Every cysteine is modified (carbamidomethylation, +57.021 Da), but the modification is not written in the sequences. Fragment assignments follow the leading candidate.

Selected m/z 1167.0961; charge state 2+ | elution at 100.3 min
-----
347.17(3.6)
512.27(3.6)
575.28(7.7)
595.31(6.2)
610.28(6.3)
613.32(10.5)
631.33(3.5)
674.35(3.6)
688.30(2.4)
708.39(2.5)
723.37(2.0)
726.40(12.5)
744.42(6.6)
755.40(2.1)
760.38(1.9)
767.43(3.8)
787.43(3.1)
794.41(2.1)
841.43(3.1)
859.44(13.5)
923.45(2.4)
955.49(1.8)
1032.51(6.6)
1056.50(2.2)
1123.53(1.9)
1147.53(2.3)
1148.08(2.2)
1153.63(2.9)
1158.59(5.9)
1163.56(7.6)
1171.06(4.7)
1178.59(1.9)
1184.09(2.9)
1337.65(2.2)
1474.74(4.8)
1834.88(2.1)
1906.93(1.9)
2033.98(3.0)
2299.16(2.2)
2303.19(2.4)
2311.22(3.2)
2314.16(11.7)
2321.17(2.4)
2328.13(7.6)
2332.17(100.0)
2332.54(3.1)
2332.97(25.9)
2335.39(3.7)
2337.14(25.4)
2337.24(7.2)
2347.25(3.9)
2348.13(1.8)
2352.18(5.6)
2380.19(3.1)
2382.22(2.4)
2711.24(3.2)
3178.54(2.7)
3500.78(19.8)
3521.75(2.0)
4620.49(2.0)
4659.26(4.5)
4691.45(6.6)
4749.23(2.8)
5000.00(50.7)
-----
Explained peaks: 610.28 = y5 | 723.37 = y6 +I | 794.41 = y7 +A | 923.45 = y8 +E | 1123.53 = y10 +AE | 1337.65 = y12 +TI | 1032.51 = y18++ | 755.40 = b7 | 1158.59 = p-NH3++
Ranking:
* GIVIDEQLQTIAEEAISFNDK 0.90
Mods: none
Formula: C102H165N25O37
Monoisotopic mass: 2332.1798 Da
Precursor error: -0.9 ppm
Matched intensity: 7%
Neutral mass: 2332.178 Da
Order not fixed by the main ion series: G1-V3, I4-Q7, L8-Q9, T10-I11, A12-E13, S17-K21

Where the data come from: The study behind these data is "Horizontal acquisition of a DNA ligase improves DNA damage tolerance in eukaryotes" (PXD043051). Sample origin: Adineta vaga. The sample: material: whole animal soluble protein extract. Enzyme used for proteolysis: trypsin. Source instrument: timsTOF Pro.